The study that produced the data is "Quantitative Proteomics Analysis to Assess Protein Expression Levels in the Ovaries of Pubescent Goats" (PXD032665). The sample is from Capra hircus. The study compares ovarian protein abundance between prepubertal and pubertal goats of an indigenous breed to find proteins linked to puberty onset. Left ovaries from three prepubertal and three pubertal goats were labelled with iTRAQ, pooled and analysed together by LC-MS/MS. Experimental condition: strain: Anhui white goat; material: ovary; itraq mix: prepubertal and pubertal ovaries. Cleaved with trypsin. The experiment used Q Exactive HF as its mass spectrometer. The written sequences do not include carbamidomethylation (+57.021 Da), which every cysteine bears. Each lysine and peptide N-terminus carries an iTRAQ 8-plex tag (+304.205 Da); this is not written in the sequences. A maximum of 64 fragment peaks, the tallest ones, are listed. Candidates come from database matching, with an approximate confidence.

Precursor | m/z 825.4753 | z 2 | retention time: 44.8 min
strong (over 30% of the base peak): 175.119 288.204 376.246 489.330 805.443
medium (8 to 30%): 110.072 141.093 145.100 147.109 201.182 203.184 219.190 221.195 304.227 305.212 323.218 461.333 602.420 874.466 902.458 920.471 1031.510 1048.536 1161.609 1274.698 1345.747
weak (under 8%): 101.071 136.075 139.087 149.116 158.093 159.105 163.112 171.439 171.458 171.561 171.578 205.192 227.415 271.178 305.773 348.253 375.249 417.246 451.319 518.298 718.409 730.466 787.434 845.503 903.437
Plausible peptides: {"ALLQN[+0.9840]SSLTELR": "99%"}
Molecular formula: C64[13C]7H124N19[15N]O24
Theoretical neutral mass: 1648.9303 Da
Precursor mass error: +3.5 ppm
Matched intensity: 65%
Bonds covered: 10 of 11
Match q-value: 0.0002
Order not shown by the fragments: S7-L8
Peaks accounted for: 175.119 y1, 288.204 y2, 417.246 y3, 518.298 y4, 718.409 y6, 805.443 y7, 920.471 y8, 1048.536 y9, 1161.609 y10, 1274.698 y11, 376.246 b1, 489.330 b2, 602.420 b3, 730.466 b4, 845.503 b5, 158.093 y1-17, 271.178 y2-17, 787.434 y7-18, 902.458 y8-18, 903.437 y8-17, 1031.510 y9-17, 348.253 a1, 461.333 a2, 101.071 Q immonium, 305.212 cleaved tag